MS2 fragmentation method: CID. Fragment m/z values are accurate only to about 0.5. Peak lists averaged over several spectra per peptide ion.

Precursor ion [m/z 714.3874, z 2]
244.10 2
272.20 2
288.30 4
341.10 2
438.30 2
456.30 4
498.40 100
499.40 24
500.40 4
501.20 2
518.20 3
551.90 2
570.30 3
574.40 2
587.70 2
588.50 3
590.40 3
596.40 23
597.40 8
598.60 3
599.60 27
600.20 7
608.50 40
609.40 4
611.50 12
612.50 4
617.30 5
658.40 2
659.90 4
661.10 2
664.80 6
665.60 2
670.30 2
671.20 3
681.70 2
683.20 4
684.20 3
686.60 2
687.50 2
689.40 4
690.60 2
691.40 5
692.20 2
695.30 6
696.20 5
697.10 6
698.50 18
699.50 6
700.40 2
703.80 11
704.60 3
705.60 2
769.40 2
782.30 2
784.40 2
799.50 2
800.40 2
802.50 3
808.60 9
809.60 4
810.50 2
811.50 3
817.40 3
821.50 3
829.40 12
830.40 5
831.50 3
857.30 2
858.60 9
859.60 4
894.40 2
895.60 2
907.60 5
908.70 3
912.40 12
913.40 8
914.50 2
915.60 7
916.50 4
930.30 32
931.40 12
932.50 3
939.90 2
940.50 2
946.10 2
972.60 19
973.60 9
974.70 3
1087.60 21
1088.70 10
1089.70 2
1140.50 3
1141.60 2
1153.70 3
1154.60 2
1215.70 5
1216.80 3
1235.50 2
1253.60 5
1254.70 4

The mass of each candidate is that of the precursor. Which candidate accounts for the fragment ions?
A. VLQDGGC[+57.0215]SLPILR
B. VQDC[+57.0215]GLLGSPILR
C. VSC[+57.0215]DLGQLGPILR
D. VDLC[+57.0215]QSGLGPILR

A
Counting the matched b and y ions gives 18 for A, 6 for B, 6 for C and 8 for D.

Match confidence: secure, 99%
Fragment ions: {"498.40": "y4", "608.50": "y11++", "930.30": "b9", "599.60": "y11-H2O++", "499.40": "y4 isotope", "1087.60": "y10", "972.60": "y9", "698.50": "y6", "912.40": "b9-H2O", "611.50": "y5", "931.40": "b9 isotope", "1088.70": "y10 isotope", "858.60": "y7", "973.60": "y9 isotope", "915.60": "y8", "699.50": "y6 isotope", "1215.70": "y11", "288.30": "y2", "916.50": "y8 isotope", "456.30": "b4", "612.50": "y5 isotope", "859.60": "y7 isotope", "1216.80": "y11 isotope", "570.30": "b6", "817.40": "b8", "438.30": "b4-H2O"}